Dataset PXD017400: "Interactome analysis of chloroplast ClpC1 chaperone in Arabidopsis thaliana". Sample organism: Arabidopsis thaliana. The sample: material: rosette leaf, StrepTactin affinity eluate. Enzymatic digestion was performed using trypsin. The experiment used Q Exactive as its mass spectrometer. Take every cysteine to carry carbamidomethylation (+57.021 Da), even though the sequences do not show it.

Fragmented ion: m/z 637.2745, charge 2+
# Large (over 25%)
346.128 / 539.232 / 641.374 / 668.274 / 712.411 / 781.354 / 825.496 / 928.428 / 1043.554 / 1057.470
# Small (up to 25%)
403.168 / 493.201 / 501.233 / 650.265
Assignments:
| m/z | ion |
|---|---|
| 539.23 | y_4 |
| 668.27 | y_5 +E |
| 781.35 | y_6 +I |
| 928.43 | y_7 +F |
| 1057.47 | y_8 +E |
| 346.13 | b_3 +SEE |
| 650.27 | y_5-H2O |
ID: SEEFIECMTK
Reliability: 99%
Modified residues: only the fixed ones; Theoretical neutral mass: 1272.5366 Da; Share of listed intensity explained: 70%; Cleavages seen: 5 of 9; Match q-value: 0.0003; Order not shown by the fragments: S1-E2, C7-K10